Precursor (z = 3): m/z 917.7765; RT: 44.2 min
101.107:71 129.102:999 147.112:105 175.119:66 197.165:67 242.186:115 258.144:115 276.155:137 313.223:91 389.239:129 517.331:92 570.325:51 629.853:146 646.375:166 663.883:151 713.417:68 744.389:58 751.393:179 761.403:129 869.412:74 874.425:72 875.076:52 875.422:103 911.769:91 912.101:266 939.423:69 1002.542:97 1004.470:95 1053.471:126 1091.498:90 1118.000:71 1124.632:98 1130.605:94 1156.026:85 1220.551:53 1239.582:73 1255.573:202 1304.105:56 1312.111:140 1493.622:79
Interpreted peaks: y1 at 147.112; y2 at 276.155; y3 at 389.239; y4 at 517.331; y5 at 646.375; y6 at 761.403; y8 at 1002.542; y9 at 1130.605; y10(2+) at 629.853; y12(2+) at 744.389; y14(2+) at 874.425; y18(2+) at 1091.498; y19(2+) at 1156.026; y21(2+) at 1255.573; y22(2+) at 1312.111; y22(3+) at 875.076; b2 at 242.186; b3 at 313.223; b5 at 570.325; b9 at 1004.470; b13 at 1493.622; b16(2+) at 939.423; b18(2+) at 1053.471; b19(2+) at 1118.000; y1-H2O at 129.102; y2-H2O at 258.144; a1 at 101.107; p-H2O(3+) at 911.769; p-NH3(3+) at 912.101
Candidate: KLAQESTMDMENDKQQLDEKLEK 0.99
Mods: none
Mass error: -0.9 ppm
Share of listed intensity explained: 80%
Observed mass: 2750.308 Da
Residues whose order the peaks leave open: S6-D9, M10-E11, N12-D13

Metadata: The sample analysed here came from Homo sapiens. Experimental condition: method: strong cation exchange fractionation; extract: strong cation exchange peptide fraction; fraction: SCX fraction 5. Fragmentation was carried out by HCD.